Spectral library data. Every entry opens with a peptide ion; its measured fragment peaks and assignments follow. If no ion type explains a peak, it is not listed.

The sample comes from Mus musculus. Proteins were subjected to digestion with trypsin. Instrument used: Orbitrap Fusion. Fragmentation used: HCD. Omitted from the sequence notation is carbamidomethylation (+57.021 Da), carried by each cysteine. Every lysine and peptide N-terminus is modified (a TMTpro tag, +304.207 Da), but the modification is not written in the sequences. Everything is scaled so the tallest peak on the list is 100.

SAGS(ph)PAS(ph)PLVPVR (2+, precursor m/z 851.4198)
175.119(20) "y1"
354.215(17) "y3-NH3"
371.241(100) "y3"
392.247(11) "b1"
463.285(10) "b2"
470.308(12) "y4"
589.327(75) "b4-H3PO4"
680.445(72) "y6"
802.432(52) "parent-H3PO4^2"
917.557(56) "y9-H3PO4"
924.412(17) "b7-H3PO4"
Probability correct: 0.99

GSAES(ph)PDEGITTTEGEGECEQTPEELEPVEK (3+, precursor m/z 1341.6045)
227.102(11) "int PE"
356.145(19) "int PEE"
388.746(5) "y4^2"
419.123(4) "int ECE"
451.320(25) "y1"
469.230(8) "int PEEL"
520.306(8) "b3"
580.362(19) "y2"
598.273(13) "int PEELE"
649.348(10) "b4"
687.378(6) "y9^2"
718.372(22) "b5-H3PO4"
776.484(100) "y4"
887.521(9) "y5-H2O"
905.526(19) "y5"
930.451(8) "b7-H3PO4"
1018.611(9) "y6"
1028.428(7) "b7"
1116.504(5) "b9-H3PO4"
1147.656(6) "y7"
1157.479(7) "b8"
1229.596(12) "b10-H3PO4"
1327.575(8) "b10"
1373.749(27) "y9"
1661.775(5) "b14-H3PO4"
Probability correct: 0.99

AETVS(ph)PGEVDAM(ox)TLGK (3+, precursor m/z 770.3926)
219.080(4) "int AM(ox)"
231.080(6) "int M(ox)T-H2O"
249.090(7) "int M(ox)T"
284.124(10) "int PGE"
305.214(6) "cleaved tag"
334.108(5) "int DAM(ox)"
376.252(7) "b1"
451.321(16) "y1"
505.296(14) "b2"
508.342(100) "y2"
606.343(19) "b3"
621.426(35) "y3"
705.411(15) "b4"
722.477(26) "y4"
774.432(41) "b5-H3PO4"
805.512(7) "y5-CH4SO"
869.514(6) "y5"
928.508(5) "b7-H3PO4"
991.571(7) "y7-CH4SO"
1055.576(4) "y7"
1057.550(17) "b8-H3PO4"
1271.646(8) "b10-H3PO4"
Probability correct: 0.99